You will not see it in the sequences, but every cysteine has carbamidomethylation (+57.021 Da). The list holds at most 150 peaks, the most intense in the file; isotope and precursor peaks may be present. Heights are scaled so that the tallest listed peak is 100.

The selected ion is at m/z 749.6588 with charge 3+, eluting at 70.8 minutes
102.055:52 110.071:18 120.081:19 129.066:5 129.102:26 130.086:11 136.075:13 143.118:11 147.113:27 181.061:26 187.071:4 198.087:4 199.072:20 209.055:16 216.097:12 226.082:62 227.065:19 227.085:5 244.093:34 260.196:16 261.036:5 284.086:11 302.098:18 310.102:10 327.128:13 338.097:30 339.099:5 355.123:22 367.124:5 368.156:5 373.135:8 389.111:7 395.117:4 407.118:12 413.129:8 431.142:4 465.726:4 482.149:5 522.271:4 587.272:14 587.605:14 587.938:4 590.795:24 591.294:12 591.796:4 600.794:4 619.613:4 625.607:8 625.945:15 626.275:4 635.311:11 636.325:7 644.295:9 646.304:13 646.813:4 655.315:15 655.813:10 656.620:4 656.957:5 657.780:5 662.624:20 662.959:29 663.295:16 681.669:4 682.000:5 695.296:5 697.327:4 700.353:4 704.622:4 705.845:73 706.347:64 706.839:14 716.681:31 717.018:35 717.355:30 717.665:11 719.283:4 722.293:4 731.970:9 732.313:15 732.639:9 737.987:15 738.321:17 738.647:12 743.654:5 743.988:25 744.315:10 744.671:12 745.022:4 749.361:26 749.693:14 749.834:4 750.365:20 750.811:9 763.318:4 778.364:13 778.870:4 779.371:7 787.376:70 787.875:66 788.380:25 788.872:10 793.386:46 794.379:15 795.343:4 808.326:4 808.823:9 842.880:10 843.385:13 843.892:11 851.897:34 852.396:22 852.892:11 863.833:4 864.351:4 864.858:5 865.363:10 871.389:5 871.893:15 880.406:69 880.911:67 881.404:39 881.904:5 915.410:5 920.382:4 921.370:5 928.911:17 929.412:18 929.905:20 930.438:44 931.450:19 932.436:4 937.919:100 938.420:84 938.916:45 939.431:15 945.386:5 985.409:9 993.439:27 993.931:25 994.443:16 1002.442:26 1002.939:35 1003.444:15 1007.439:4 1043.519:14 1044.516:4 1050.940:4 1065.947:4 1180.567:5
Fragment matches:
102.055: a1
110.071: immonium H
129.102: y1-H2O
130.086: y1-NH3
136.075: immonium Y
147.113: y1
187.071: internal-GE
216.097: a2
226.082: b2-H2O
227.065: b2-NH3
227.085: b2-H2O isotope
244.093: b2
260.196: y2
284.086: internal-EN[+0.9840]G-H2O
302.098: internal-EN[+0.9840]G
355.123: b3-H2O
368.156: internal-TEH
373.135: b3
431.142: internal-EN[+0.9840]GE
465.726: y8²⁺
522.271: y9²⁺
590.795: y10²⁺
591.294: y10²⁺ isotope
591.796: y10²⁺ 2nd isotope
635.311: y5
646.813: y11-NH3²⁺
655.315: y11²⁺
655.813: y11²⁺ isotope
697.327: y12-NH3²⁺
705.845: y12²⁺
706.347: y12²⁺ isotope
719.283: b12-NH3²⁺
743.654: prec-H2O³⁺
743.988: prec-NH3³⁺
778.364: y13-H2O²⁺
778.870: y13-H2O²⁺ isotope
787.376: y13²⁺
787.875: y13²⁺ isotope
788.380: y13²⁺ 2nd isotope
793.386: y7
842.880: y14-H2O²⁺
843.385: y14-NH3²⁺
843.892: y14-NH3²⁺ isotope
851.897: y14²⁺
852.396: y14²⁺ isotope
852.892: y14²⁺ 2nd isotope
871.389: y15-H2O²⁺
871.893: y15-NH3²⁺
880.406: y15²⁺
880.911: y15²⁺ isotope
928.911: y16-H2O²⁺
929.412: y16-H2O²⁺ isotope
930.438: y8
937.919: y16²⁺
938.420: y16²⁺ isotope
938.916: y16²⁺ 2nd isotope
993.439: y17-H2O²⁺
1002.442: y17²⁺
1002.939: y17²⁺ isotope
1003.444: y17²⁺ 2nd isotope
1043.519: y9
1044.516: y9 isotope
1050.940: b18²⁺
Possible sequences:
1. ENEN[+0.9840]GEYTEHLHSASCQIK [0.99]
Molecular formula: C92H139N27O37S; Mass error: -0.0 ppm; Matched intensity: 62%; Bonds covered: 14 of 18; Protein match: Alpha-globin transcription factor CP2 (TFCP2, Q12800); Observed mass: 2245.955 Da

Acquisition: The sample was prepared from Homo sapiens. Recorded for this sample: material: colorectal tissue, microdissected cells (FFPE); clinical group: adenoma. Digestion: trypsin. The experiment used HCD for fragmentation.